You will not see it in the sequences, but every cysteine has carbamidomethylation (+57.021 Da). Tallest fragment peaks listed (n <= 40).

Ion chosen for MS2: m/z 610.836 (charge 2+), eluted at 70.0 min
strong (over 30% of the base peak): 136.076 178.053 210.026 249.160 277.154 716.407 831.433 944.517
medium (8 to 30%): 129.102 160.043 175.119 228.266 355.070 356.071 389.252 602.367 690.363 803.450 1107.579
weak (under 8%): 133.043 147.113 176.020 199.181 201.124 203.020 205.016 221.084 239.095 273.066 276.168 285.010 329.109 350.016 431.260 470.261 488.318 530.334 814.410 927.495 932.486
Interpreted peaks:
  175.119 y1 +R
  276.168 y2 +T
  389.252 y3 +L
  488.318 y4 +V
  602.367 y5 +N
  716.407 y6 +N
  831.433 y7 +D
  944.517 y8 +I
  1107.579 y9 +Y
  277.154 b2 +IY
  814.410 b7-18
  927.495 b8-18
  249.160 a2
  136.076 Y immonium
Proposed peptides:
- IYIDNNVLTR (firm)
Calculated monoisotopic mass: 1219.6561 Da | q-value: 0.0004 | Protein: Serpin B3 (DBV15_00165, A0A4V3SA21) | Protein positions: 139-148

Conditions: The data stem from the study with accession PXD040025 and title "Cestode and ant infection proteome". In terms of species, the sample is from Temnothorax nylanderi. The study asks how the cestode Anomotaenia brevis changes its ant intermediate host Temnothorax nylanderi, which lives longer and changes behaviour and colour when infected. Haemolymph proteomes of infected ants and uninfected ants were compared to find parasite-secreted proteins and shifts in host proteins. Haemolymph in ammonium bicarbonate, reduced (DTT), alkylated (iodoacetamide), LysC/trypsin digested, C18 StageTip; nanoLC 50 cm C18, 90 min gradient, Orbitrap Exploris 480 Top20 DDA with HCD. Peptides were generated by digestion with trypsin. Fragmentation mode: HCD.